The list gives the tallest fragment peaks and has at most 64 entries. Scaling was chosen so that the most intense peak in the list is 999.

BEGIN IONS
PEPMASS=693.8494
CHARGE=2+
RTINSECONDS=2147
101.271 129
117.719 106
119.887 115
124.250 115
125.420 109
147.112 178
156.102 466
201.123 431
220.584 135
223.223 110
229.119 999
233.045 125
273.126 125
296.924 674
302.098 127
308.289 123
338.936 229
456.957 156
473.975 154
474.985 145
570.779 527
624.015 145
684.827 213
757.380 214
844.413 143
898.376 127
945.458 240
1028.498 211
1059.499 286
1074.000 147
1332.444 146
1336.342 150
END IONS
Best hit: VEVNTSSGEVTHK
Confidence: 0.99
Calculated mass: 1385.6787 Da | Matched intensity: 41% | Bonds covered: 6 of 12 | Protein: PH-interacting protein (Phip, Q8VDD9) | Order not shown by the fragments: V1-E2, S7-H12
Ions assigned: 229.119: b2, 570.779: y11-H2O++, 201.123: a2, 1059.499: y10, 945.458: y9, 757.380: y7, 147.112: y1, 844.413: y8

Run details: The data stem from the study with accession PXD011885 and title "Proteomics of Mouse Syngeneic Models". Sample species: Mus musculus. Recorded for this sample: strain: LLCsr; tumor type: lung cancer; extract: membrane-enriched fraction. Proteolysis: trypsin. How were the spectra acquired? On Q Exactive, using HCD.